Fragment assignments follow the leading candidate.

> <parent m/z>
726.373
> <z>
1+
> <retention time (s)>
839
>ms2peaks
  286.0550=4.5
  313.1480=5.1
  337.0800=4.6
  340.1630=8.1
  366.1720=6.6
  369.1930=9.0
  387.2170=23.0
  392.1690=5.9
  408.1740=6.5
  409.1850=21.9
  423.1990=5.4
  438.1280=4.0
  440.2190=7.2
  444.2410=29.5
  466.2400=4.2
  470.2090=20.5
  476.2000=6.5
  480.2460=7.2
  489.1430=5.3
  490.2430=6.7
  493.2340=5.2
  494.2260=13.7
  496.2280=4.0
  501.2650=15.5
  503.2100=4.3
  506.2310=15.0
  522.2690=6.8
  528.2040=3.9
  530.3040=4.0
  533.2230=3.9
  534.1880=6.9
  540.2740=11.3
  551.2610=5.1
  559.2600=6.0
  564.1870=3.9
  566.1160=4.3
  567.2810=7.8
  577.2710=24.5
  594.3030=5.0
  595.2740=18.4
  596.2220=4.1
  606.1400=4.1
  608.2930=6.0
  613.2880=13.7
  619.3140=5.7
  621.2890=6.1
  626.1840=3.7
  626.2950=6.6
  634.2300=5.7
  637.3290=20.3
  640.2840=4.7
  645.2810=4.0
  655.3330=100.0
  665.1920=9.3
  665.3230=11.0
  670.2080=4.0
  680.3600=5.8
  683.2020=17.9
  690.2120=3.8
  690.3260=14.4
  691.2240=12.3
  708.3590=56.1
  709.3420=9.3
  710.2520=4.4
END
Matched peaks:
387.2170,y4
444.2410,y5 +G
501.2650,y6 +G
655.3330,y8 +PG
340.1630,b5
494.2260,b7 +PG
595.2740,b8 +T
540.2740,y7-H2O
637.3290,y8-H2O
577.2710,b8-H2O
466.2400,a7
567.2810,a8
708.3590,p-H2O
709.3420,p-NH3
313.1480,internal-GPGT
366.1720,internal-PGGGP
423.1990,internal-PGGGPG
Likeliest peptide: APGGGPGTL (0.99)
PTMs: none
Formula: C31H51N9O11
Calculated monoisotopic mass: 725.3708 Da
Explained intensity: 52%
Bonds covered: 6 of 8
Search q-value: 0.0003
Organism: Homo sapiens
Observed mass: 725.366 Da

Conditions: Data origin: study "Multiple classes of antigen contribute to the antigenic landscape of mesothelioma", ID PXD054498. Sample: Homo sapiens. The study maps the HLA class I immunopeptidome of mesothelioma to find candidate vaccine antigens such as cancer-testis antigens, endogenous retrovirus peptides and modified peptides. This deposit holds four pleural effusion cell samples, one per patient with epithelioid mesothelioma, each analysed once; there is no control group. The sample: material: pleural effusion cells; clinical group: epithelioid malignant pleural mesothelioma; extract: HLA class I peptides (W6/32 immunoprecipitation). No protease step here; the peptides were measured undigested. The spectra were recorded on Bruker Daltonics timsTOF series.